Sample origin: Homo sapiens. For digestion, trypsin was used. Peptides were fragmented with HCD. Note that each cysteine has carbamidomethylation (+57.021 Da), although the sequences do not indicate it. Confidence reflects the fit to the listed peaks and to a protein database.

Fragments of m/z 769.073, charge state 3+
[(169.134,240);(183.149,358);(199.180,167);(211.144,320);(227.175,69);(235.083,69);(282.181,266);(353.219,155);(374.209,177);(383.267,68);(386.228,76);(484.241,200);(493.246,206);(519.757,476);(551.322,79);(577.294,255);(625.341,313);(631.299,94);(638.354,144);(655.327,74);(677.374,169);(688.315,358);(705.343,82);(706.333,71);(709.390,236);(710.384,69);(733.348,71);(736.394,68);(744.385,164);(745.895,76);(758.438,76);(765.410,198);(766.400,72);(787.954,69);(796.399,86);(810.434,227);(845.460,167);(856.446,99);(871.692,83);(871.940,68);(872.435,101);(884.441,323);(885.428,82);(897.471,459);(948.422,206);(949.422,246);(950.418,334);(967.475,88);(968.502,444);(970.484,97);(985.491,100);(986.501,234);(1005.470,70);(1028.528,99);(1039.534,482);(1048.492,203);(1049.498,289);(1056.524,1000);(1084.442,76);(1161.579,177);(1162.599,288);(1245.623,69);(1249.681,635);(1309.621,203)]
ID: [+43.0058]-RSWSAGPVTAPLAASTASFSAVK (99%)
Modified residues: carbamylation on the N-terminus | Explained intensity: 61% | Bonds covered: 13 of 22 | Measured neutral mass: 2304.197 Da | Residues the ladder does not order: R1-A5, P7-V8, F19-K23
Peaks accounted for: b10 (1056.524), y13 (1249.681), y11 (1039.534), b10-H2O(2+) (519.757), y9 (897.471), y10 (968.502), int PL-CO (183.149), b6 (688.315), b8 (884.441), int PL (211.144), y13(2+) (625.341), int APL (282.181), b11(2+) (577.294), y7 (709.390), b20-NH3(2+) (986.501), y8 (810.434), b9(2+) (493.246), b9-H2O(2+) (484.241), int APLA (353.219), y6 (638.354), b9 (985.491), a8 (856.446), a10 (1028.528), b5 (631.299), b9-H2O (967.475), y5 (551.322)